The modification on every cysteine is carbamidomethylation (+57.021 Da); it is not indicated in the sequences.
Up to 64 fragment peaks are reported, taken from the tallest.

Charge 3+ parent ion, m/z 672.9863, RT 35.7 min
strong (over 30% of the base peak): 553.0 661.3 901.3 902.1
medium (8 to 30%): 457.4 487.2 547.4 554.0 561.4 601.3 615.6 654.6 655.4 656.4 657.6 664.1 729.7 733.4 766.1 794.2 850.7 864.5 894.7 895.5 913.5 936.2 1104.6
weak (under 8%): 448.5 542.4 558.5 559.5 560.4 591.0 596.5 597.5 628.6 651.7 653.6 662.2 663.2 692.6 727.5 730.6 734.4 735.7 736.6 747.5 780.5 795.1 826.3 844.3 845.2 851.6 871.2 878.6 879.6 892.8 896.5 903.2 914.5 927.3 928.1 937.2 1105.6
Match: DNTRPGANSPE(+14.02)MWSEAIK (prob. 70%) or DNTRPGANSPEMWSE(+14.02)AIK (prob. 10%)
Protein: ATP-dependent RNA helicase DDX1 (DDX1, Q92499) | Residues: 473-490
Identified fragments (top candidate): 553.0 [y(9)++]; 457.4 [b(9)++]; 913.5 [b(9)+]; 936.2 [b(17)++]; 733.4 [y(6)+]; 1104.6 [y(9)+]; 766.1 [y(14)++]; 487.2 [b(4)+]; 894.7 [y(16)++]; 547.4 [y(5)+]; 864.5 [y(7)+]; 914.5 [b(9)+ isotope]; 596.5 [y(10)++]; 1105.6 [y(9)+ isotope]; 734.4 [y(6)+ isotope]

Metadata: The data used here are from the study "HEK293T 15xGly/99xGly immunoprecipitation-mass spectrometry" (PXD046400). This sample is of Homo sapiens origin. Experimental condition: strain: HEK293T; material: cells; extract: anti-HA immunoprecipitate. Proteolysis: trypsin. Peptides were fragmented with CID and the spectra were recorded on LTQ Orbitrap Elite. Fragment m/z values are accurate only to about 0.5.